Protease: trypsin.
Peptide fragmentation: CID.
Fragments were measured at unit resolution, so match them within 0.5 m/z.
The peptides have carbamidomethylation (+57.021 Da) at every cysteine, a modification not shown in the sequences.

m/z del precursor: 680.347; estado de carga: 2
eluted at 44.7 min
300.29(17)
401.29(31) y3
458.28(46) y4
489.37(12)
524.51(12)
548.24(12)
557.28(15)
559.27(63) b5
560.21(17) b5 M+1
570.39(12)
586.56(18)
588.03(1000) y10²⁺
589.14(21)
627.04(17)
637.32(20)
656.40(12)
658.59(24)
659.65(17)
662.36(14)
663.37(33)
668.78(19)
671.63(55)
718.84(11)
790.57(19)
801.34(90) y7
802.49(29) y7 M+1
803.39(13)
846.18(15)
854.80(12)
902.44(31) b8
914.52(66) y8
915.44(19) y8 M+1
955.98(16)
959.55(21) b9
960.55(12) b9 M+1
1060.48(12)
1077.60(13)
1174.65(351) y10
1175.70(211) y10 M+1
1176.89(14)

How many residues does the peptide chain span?
12 residues long.

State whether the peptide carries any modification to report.
Yes, record a heavy SILAC label on K12.

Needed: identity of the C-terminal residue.
K (lysine).

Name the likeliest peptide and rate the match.
#1 GQPYIDEVGTFK[Label:13C(6)] [99%]

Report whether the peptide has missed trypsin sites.
It has none.

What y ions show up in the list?
y3, y4, y7, y8 and y10.

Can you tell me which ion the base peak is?
That peak, m/z 588.03, is y10²⁺: the last 10 residues (PYIDEVGTFK), charge 2+.

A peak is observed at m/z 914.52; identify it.
The peak at m/z 914.52 is the ion y8, which here means the last 8 residues (IDEVGTFK), charge 1+.